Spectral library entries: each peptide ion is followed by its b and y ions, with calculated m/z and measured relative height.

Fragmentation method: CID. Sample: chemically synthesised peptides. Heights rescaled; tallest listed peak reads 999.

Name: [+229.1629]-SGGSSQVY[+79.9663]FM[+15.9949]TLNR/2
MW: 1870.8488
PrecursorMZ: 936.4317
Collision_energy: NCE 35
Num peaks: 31
289.16 180 y2
317.20 200 b1
374.22 190 b2
402.25 240 y3
431.25 270 b3
503.29 370 y4
518.28 400 b4
570.25 20 y8²⁺
605.31 470 b5
634.28 20 y9²⁺
650.33 60 y5
677.80 30 y10²⁺
721.31 80 y11²⁺
733.37 999 b6
749.82 40 y12²⁺
778.33 80 y13²⁺
797.40 440 y6
832.44 999 b7
1040.43 420 y7
1075.47 919 b8
1139.50 330 y8
1222.53 470 b9
1267.55 20 y9
1354.59 330 y10
1369.57 270 b10
1441.62 120 y11
1470.62 30 b11
1498.64 160 y12
1555.66 300 y13
1583.70 100 b12
1697.74 290 b13

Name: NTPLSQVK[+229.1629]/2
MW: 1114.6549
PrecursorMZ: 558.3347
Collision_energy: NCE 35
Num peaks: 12
216.10 20 b2
376.28 120 y1
426.23 20 b4
450.79 999 y6²⁺
475.34 80 y2
501.31 30 y7²⁺
513.27 20 b5
603.40 40 y3
641.33 20 b6
690.43 60 y4
740.39 40 b7
900.57 70 y6

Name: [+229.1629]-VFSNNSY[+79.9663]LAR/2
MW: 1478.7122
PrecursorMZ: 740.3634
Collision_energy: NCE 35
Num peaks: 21
246.16 40 y2
329.24 539 b1
345.15 10 y5²⁺
359.24 70 y3
459.20 20 y7²⁺
476.31 410 b2
502.71 20 y8²⁺
563.34 180 b3
576.25 40 y9²⁺
602.27 50 y4
677.38 360 b4
689.30 110 y5
791.42 330 b5
803.34 230 y6
878.46 100 b6
917.39 230 y7
1004.42 500 y8
1121.49 110 b7
1151.49 999 y9
1234.57 170 b8
1305.61 410 b9